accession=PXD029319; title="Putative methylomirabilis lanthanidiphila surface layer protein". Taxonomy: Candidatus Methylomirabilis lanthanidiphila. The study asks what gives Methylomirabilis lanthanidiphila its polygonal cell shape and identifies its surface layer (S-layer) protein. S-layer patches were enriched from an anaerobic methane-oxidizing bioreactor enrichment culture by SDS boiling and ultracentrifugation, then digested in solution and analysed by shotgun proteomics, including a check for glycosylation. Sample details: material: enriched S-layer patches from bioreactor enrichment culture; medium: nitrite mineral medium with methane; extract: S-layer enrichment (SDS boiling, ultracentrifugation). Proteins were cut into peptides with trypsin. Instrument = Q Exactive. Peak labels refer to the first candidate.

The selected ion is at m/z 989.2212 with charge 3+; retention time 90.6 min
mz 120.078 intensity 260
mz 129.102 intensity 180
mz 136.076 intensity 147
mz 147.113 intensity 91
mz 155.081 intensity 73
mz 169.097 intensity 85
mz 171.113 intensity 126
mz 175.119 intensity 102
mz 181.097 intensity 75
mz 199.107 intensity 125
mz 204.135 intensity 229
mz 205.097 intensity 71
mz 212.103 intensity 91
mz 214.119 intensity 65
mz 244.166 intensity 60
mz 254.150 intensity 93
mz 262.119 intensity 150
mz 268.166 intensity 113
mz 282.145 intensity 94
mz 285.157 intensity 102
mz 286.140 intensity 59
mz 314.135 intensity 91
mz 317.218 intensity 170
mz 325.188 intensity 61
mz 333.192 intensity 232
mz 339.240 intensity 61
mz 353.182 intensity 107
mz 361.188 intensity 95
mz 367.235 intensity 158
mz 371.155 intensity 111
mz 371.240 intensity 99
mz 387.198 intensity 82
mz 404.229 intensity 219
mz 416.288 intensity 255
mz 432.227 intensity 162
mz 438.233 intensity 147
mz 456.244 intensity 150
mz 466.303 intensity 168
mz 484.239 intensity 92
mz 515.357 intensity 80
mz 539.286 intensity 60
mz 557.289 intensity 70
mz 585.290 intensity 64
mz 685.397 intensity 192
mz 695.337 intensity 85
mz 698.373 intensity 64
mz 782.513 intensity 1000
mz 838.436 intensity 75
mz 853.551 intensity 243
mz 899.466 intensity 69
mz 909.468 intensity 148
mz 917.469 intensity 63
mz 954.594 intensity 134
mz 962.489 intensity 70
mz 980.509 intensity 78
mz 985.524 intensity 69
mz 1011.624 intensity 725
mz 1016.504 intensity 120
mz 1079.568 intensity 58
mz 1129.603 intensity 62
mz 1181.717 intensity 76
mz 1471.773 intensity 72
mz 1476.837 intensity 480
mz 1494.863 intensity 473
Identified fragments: {"147.113": "y1 +K", "204.135": "y2 +G", "317.218": "y3 +I", "416.288": "y4 +V", "515.357": "y5 +V", "782.513": "y8 +PGL", "853.551": "y9 +A", "954.594": "y10 +T", "1011.624": "y11 +G", "1181.717": "y13 +GI", "1494.863": "y16 +PTD", "205.097": "b2 +FG", "262.119": "b3 +G", "361.188": "b4 +V", "432.227": "b5 +A", "917.469": "b10", "1471.773": "b16", "129.102": "y1-H2O", "1476.837": "y16-H2O", "899.466": "b10-H2O", "333.192": "a4", "404.229": "a5", "155.081": "internal PG", "169.097": "internal AP", "171.113": "internal VA", "181.097": "internal PT-H2O", "199.107": "internal PT", "214.119": "internal GGV", "268.166": "internal VAP", "285.157": "internal GGVA", "286.140": "internal DGI", "314.135": "internal PTD", "325.188": "internal GVAP", "367.235": "internal PGLV", "371.155": "internal PTDG", "466.303": "internal PGLVV", "484.239": "internal PTDGI", "120.078": "imm F"}
Sequence: FGGVAPTTSVALGT[+27.9949]ALPTDGIGTAPGLVVIGK [speculative]; or FGGVAPTTS[+27.9949]VALGTALPTDGIGTAPGLVVIGK [speculative]; or FGGVAPT[+27.9949]TSVALGTALPTDGIGTAPGLVVIGK [speculative]; or FGGVAPTT[+27.9949]SVALGTALPTDGIGTAPGLVVIGK [speculative]